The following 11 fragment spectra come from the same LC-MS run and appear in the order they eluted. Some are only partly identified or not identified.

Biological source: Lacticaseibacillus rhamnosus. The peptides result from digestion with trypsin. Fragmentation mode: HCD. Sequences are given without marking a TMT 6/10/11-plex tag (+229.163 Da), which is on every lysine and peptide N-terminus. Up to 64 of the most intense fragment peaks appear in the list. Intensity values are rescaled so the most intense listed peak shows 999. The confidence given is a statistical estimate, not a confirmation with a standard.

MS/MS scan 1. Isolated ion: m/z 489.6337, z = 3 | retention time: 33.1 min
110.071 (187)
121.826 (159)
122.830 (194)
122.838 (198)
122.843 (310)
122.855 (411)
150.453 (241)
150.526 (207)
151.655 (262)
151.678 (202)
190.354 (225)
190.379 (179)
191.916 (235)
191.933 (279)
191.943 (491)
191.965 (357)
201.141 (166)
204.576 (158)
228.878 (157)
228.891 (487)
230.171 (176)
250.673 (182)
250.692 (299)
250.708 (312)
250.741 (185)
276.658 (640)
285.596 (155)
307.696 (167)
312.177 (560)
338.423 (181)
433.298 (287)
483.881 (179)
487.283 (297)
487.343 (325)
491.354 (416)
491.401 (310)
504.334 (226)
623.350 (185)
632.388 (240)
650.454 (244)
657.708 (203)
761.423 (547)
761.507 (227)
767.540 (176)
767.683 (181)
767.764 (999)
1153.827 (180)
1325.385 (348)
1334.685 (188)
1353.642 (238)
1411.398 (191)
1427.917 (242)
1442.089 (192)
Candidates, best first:
  GHQAVIQAGK (prob. 70%)
  something unlisted (prob. 30%)
Annotated peaks:
  433.298 y2
  504.334 y3
  632.388 y4
  276.658 b3(2+)
  623.350 b4
  312.177 b4(2+)
  110.071 imm(H)
  230.171 whole tag

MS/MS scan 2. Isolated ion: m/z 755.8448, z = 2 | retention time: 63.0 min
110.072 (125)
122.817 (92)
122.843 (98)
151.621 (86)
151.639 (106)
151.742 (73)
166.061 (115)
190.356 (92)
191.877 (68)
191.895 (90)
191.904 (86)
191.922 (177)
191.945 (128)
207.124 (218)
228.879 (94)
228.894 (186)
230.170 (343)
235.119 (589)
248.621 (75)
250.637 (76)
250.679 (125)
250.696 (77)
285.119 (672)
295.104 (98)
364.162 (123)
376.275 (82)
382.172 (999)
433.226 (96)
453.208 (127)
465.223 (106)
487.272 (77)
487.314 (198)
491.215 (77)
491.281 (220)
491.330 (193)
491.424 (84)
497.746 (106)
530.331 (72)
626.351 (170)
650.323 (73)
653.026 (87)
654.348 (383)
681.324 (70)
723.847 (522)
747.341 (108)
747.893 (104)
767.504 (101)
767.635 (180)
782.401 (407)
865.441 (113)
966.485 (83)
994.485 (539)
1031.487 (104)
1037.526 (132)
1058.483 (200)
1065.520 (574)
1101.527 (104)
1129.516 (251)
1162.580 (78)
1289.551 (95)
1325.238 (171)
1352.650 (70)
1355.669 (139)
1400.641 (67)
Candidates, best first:
  GFGYQM[Oxidation]EAPHE (prob. 85%)
  something unlisted (prob. 15%)
Mods: oxidation on M6
Annotated peaks:
  285.119 y2
  382.172 y3
  453.208 y4
  491.281 b3
  654.348 b4
  782.401 b5
  1058.483 b7
  1129.516 b8
  364.162 y3-18
  865.441 b6-64
  994.485 b7-64
  1065.520 b8-64
  626.351 a4
  1101.527 a8
  723.847 prec-64(2+)
  110.072 imm(H)
  230.170 whole tag

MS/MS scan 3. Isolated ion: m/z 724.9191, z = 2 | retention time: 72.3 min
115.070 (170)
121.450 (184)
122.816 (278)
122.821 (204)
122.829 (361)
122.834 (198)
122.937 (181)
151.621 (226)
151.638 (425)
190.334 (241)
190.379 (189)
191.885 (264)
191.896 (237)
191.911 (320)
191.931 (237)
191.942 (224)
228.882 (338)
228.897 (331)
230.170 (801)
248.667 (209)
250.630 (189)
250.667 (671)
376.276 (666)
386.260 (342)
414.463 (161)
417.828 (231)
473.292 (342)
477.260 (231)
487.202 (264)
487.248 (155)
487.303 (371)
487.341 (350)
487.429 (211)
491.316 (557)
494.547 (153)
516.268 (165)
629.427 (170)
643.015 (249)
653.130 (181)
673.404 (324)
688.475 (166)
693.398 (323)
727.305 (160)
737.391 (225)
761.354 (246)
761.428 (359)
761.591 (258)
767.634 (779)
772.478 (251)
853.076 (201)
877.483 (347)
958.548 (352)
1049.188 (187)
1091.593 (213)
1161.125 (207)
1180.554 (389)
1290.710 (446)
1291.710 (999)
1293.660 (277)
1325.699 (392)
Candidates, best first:
  GVSVTVADDK (prob. 80%)
  something unlisted (prob. 20%)
Annotated peaks:
  376.276 y1
  877.483 y6
  386.260 b2
  473.292 b3
  673.404 b5
  772.478 b6
  958.548 b8
  230.170 whole tag

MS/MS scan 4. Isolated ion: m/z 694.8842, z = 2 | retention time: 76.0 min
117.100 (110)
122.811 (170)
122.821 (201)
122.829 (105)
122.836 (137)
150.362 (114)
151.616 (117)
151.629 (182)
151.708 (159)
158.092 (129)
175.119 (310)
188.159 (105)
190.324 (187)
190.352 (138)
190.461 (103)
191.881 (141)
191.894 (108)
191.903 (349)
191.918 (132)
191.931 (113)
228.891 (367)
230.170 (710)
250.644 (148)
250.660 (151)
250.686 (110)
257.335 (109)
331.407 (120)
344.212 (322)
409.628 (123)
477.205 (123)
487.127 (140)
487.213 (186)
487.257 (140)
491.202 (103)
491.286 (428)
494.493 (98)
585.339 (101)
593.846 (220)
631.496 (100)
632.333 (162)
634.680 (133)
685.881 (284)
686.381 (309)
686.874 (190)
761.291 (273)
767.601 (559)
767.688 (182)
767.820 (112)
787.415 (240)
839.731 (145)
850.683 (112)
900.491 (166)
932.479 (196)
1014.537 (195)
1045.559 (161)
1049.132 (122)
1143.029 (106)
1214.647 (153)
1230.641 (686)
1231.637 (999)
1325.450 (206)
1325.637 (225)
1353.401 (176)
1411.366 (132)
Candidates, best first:
  NLSENLNISR (prob. 70%)
  something unlisted (prob. 30%)
Annotated peaks:
  175.119 y1
  932.479 y8
  1045.559 y9
  344.212 b1
  787.415 b5
  900.491 b6
  1014.537 b7
  1214.647 b9
  158.092 y1-17
  585.339 y5-17
  685.881 prec-18(2+)
  686.381 prec-17(2+)
  230.170 whole tag

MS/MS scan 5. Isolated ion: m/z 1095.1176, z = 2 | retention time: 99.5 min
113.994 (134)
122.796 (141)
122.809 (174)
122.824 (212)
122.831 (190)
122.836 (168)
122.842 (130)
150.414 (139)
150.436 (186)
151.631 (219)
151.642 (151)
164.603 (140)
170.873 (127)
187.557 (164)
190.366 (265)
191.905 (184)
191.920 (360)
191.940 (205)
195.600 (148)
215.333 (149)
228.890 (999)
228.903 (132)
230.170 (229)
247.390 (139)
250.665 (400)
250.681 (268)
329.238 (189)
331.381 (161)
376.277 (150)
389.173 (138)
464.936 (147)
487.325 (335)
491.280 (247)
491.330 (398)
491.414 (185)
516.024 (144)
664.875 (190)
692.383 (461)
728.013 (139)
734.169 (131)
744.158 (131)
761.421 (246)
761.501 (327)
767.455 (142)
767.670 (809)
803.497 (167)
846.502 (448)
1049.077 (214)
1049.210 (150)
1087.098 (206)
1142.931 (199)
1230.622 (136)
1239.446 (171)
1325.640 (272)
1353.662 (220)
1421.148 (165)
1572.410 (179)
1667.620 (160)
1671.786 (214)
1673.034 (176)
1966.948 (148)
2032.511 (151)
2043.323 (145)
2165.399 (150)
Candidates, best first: unidentified

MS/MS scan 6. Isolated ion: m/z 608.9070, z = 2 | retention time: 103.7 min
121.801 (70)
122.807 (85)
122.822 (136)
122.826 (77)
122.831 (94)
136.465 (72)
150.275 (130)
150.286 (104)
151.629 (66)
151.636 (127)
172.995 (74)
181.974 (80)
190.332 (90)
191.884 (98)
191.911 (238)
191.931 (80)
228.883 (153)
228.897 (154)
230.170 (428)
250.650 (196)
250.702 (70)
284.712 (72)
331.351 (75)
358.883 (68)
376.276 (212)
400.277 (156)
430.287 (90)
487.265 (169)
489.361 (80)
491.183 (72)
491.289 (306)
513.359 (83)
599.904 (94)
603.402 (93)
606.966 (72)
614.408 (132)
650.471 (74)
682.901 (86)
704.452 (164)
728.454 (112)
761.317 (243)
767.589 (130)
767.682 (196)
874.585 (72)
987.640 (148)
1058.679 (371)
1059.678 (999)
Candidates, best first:
  GLLTNLK (prob. 70%)
  IGLTLNK (prob. 10%)
  something unlisted (prob. 20%)
The fragments do not clearly separate these candidates.
Annotated peaks (top candidate):
  376.276 y1
  489.361 y2
  603.402 y3
  704.452 y4
  400.277 b2
  513.359 b3
  614.408 b4
  728.454 b5
  599.904 prec-18(2+)
  230.170 whole tag

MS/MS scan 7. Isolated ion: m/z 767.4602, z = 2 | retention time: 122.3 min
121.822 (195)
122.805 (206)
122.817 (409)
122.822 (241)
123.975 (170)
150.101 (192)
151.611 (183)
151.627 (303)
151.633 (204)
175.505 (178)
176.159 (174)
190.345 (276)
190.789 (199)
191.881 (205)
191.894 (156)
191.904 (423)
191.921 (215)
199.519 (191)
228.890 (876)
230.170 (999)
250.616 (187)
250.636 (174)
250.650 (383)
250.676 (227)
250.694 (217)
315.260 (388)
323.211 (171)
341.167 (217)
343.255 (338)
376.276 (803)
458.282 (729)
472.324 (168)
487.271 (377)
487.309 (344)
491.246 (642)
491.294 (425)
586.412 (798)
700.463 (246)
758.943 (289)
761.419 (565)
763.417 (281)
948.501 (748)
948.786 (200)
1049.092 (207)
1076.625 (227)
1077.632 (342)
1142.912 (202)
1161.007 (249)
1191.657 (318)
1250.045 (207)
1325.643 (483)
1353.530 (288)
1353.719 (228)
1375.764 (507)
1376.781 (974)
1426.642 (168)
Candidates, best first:
  IDFSAANPLK (prob. 80%)
  something unlisted (prob. 20%)
Annotated peaks:
  376.276 y1
  586.412 y3
  700.463 y4
  1076.625 y8
  1191.657 y9
  343.255 b1
  458.282 b2
  763.417 b5
  948.501 b7
  315.260 a1
  758.943 prec-17(2+)
  230.170 whole tag

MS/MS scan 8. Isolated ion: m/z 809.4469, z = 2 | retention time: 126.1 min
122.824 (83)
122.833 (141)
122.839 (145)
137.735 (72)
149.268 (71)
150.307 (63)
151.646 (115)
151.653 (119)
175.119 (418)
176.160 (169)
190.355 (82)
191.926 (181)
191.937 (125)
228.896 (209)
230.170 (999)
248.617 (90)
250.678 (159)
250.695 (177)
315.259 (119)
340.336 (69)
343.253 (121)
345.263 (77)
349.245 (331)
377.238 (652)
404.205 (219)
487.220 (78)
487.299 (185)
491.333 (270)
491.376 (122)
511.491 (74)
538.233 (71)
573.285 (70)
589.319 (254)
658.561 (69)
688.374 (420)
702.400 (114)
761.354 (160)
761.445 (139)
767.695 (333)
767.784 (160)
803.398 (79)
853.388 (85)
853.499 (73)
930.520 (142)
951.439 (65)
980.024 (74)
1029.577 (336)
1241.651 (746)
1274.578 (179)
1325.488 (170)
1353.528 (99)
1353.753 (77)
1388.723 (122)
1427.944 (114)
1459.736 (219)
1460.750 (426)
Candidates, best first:
  FPDLIDNQSALR (prob. 85%)
  something unlisted (prob. 15%)
Mods: only the fixed ones
Protein match: Tagatose 1,6-diphosphate aldolase (lacD, A0AAP8LVI2)
Annotated peaks:
  175.119 y1
  688.374 y6
  803.398 y7
  1029.577 y9
  1241.651 y11
  377.238 b1
  589.319 b3
  702.400 b4
  930.520 b6
  349.245 a1
  230.170 whole tag

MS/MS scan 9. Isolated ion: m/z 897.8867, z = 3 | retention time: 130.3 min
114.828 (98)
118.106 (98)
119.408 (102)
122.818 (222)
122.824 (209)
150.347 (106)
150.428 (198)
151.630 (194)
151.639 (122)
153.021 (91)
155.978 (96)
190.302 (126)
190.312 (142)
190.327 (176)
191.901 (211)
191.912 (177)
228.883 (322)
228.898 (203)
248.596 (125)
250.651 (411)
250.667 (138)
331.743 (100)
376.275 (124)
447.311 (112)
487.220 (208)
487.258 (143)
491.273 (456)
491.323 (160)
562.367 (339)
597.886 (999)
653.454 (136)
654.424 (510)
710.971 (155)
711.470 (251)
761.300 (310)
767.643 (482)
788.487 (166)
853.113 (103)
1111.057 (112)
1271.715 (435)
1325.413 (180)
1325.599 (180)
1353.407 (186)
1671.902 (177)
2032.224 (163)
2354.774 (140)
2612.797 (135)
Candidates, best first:
  KQPPTLAILPEGTVNNLAK (prob. 90%)
Mods: only the fixed ones
Annotated peaks:
  376.275 y1
  447.311 y2
  788.487 y5
  1271.715 y10
  562.367 b6(2+)
  597.886 b7(2+)
  654.424 b8(2+)
  710.971 b9(2+)
  711.470 b9(2+) isotope

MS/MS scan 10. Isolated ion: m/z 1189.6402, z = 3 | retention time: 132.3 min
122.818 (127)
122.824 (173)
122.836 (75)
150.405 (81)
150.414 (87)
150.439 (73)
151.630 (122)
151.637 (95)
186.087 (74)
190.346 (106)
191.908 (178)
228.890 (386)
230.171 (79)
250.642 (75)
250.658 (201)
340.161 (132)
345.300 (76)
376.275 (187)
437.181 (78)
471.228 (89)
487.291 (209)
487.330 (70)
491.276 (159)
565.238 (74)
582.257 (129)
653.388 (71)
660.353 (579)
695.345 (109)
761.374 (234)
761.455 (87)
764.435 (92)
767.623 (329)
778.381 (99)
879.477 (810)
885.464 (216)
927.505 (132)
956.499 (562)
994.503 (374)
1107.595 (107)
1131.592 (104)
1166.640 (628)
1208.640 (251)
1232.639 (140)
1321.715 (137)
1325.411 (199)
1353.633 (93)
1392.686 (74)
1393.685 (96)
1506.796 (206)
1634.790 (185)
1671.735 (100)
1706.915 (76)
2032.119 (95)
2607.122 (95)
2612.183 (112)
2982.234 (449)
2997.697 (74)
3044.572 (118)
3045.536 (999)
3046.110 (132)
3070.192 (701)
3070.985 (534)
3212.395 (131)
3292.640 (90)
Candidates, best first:
  SQSQPQAPLPGNANQITVGQITIDPENYK (prob. 90%)
Mods: only the fixed ones
Annotated peaks:
  376.275 y1
  653.388 y3
  879.477 y5
  994.503 y6
  1107.595 y7
  1208.640 y8
  1321.715 y9
  1506.796 y11
  1706.915 y13
  660.353 b4
  885.464 b6
  956.499 b7
  1166.640 b9
  340.161 int(PGNA)
  230.171 whole tag

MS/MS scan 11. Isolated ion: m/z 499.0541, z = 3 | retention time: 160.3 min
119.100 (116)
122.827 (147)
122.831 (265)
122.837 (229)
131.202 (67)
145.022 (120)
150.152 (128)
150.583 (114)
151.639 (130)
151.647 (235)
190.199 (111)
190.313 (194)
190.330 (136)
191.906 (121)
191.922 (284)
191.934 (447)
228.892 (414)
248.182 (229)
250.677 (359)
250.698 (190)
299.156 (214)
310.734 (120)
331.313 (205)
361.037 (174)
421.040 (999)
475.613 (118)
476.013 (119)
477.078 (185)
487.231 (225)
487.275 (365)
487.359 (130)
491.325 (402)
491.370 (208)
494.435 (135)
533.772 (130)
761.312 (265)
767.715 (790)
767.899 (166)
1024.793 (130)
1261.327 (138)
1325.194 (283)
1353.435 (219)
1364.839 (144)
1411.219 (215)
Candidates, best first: no reliable match